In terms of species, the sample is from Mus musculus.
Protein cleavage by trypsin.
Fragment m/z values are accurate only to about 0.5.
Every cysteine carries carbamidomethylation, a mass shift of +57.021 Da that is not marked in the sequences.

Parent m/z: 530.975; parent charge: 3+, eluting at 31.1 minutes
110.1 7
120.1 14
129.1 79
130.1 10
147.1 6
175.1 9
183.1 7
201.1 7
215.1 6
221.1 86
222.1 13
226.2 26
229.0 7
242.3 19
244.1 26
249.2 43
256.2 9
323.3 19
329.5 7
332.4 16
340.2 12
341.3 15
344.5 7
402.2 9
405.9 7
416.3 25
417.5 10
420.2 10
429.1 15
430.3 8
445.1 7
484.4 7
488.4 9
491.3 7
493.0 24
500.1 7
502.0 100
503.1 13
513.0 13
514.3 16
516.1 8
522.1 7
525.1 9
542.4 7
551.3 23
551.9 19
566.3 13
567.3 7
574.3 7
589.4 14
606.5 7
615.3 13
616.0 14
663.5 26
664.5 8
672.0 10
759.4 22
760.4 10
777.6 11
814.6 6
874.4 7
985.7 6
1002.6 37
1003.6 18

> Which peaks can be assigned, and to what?
147.1 (y_1), 244.1 (y_2), 215.1 (y_4(2+)), 566.3 (y_5), 663.5 (y_6), 332.4 (y_6(2+)), 777.6 (y_7), 1002.6 (y_9), 502.0 (y_9(2+)), 551.3 (y_10(2+)), 615.3 (y_11(2+)), 672.0 (y_12(2+)), 249.2 (b_2), 589.4 (b_5), 814.6 (b_7), 129.1 (y_1-H2O), 226.2 (y_2-H2O), 542.4 (y_10-H2O(2+)), 221.1 (a_2), 525.1 (precursor-H2O(3+)), 110.1 (immonium H), 120.1 (immonium F), 664.5 (y_6 13C), 1003.6 (y_9 13C)

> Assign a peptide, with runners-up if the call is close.
TFIKVPQNPHGKPK, firm